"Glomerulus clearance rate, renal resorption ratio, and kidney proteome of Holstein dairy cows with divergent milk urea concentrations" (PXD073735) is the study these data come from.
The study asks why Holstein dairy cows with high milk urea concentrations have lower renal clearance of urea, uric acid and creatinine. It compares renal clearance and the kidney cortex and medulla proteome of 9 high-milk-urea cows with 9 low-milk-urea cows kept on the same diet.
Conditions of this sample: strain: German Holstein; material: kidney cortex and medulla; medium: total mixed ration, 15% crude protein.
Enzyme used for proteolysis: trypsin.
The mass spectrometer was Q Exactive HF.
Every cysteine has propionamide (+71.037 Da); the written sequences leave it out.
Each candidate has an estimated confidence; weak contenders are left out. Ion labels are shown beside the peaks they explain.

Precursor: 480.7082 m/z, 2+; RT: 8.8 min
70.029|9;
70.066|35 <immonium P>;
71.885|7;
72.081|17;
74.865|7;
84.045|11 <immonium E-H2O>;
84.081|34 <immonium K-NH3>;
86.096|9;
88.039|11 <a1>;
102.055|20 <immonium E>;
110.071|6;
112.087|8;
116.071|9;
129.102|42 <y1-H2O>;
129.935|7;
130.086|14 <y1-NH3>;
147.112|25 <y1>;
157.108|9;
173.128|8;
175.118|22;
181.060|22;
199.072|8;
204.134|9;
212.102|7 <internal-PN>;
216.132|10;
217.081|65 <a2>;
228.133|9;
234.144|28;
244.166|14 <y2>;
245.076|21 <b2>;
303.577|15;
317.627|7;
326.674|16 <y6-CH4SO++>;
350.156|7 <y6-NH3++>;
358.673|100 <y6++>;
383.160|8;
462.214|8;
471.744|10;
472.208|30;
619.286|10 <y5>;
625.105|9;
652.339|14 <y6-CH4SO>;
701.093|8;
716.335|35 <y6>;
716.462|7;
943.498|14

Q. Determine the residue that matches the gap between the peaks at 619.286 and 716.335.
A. The distance between the peaks is 97.049, which fits the residue mass of proline (P), 97.053.

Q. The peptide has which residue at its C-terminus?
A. Lysine, K.

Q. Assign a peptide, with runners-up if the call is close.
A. DEPNM(+15.99)NPK
ID confidence: 95%